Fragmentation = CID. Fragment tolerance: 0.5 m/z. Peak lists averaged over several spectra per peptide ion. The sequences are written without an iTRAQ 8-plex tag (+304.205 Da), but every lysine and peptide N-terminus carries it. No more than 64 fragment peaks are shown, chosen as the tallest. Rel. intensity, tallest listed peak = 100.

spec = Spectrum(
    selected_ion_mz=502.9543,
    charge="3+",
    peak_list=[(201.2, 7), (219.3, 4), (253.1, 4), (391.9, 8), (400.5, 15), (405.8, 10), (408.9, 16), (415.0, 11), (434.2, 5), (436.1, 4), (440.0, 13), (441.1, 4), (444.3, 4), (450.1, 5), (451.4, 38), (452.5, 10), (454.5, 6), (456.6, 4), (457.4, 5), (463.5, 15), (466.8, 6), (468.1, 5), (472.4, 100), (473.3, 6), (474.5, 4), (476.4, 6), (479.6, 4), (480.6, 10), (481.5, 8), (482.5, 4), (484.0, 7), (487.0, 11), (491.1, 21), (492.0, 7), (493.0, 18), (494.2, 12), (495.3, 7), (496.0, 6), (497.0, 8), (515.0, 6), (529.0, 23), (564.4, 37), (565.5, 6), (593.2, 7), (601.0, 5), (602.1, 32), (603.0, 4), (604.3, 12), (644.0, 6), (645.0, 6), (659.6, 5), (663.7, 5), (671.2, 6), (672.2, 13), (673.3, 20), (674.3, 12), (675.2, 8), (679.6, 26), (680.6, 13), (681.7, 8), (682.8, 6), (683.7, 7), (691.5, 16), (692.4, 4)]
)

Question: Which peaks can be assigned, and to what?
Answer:
ion	m/z
b(7)++	472.4
y(1)	451.4
y(2)	564.4
y(3)	679.6
b(8)++	529.0
y(4)++	408.9
b(5)	691.5
b(7)-H2O++	463.5
y(3) M+1	680.6
b(4)	604.3
b(6)++	415.0
b(6)-H2O++	405.8
y(2) M+1	565.5
b(2)	476.4
b(5) M+1	692.4

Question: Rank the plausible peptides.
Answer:
1. GNAGSHDLK 99%